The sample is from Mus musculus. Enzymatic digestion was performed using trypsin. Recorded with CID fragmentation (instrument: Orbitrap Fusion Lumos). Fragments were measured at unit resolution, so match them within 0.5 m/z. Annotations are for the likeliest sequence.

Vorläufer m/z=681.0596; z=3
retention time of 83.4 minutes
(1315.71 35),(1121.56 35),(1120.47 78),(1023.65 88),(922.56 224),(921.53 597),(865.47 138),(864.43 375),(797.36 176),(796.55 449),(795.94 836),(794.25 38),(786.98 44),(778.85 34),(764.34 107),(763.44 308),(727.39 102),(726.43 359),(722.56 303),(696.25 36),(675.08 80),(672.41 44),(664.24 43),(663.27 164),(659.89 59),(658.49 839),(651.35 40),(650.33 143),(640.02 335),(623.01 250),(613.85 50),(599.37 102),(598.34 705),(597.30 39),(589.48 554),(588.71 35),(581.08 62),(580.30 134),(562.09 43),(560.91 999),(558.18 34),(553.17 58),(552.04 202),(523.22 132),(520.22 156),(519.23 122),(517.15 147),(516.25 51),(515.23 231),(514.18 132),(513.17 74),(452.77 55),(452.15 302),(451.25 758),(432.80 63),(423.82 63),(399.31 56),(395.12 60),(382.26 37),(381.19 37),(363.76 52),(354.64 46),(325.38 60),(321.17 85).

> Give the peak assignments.
451.25,y1
598.34,y2
726.43,y3
363.76,y3++
399.31,y4++
1023.65,y6
1120.47,y7
560.91,y7++
589.48,y8++
640.02,y9++
650.33,b3
763.44,b4
864.43,b5
921.53,b6
623.01,b9++
1315.71,b10
658.49,b10++
722.56,b11++
613.85,b9-H2O++
523.22,a2
580.30,y2-H2O or y8-H2O++
795.94,b12++ or y12++
599.37,y2 isotope
651.35,b3 isotope
727.39,y3 isotope
764.34,b4 isotope
865.47,b5 isotope
922.56,b6 isotope
1121.56,y7 isotope

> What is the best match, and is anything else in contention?
[TMTpro]-M[Oxidation]VVITGPPEAQFK[TMTpro] (very high, 99%)

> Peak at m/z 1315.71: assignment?
The peak at m/z 1315.71 comes from b10, that is, the first 10 residues (MVVITGPPEA), charge 1+.